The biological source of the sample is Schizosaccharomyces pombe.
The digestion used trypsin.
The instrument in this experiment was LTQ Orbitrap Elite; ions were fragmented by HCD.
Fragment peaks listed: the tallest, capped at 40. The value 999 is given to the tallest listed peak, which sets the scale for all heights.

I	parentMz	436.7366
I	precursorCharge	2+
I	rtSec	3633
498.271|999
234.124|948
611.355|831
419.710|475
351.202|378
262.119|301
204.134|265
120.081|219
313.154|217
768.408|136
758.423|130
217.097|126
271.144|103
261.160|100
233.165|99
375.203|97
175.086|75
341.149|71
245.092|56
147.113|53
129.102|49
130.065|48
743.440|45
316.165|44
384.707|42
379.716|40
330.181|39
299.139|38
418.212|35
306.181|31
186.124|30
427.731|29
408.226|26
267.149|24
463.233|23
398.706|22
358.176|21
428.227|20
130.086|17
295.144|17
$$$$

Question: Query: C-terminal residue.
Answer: Lysine, written K.

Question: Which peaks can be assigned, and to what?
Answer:
ion	m/z
y1	147.11
y2	204.13
y3	351.20
y4	498.27
y5	611.36
y5++	306.18
y6	758.42
y6++	379.72
b2	262.12
b3	375.20
y1-H2O	129.10
y1-NH3	130.09
y2-H2O	186.12
b2-NH3	245.09
b3-NH3	358.18
a2	234.12
p-H2O++	427.73
p-NH3++	428.23
int(FI-CO)	233.17
int(FI)	261.16
int(FF-CO)	267.15
int(FF)	295.14
int(FIF)	408.23
imm. F	120.08

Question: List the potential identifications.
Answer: NFIFFGK
Chance of being right: 0.99

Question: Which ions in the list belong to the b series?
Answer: b2 and b3.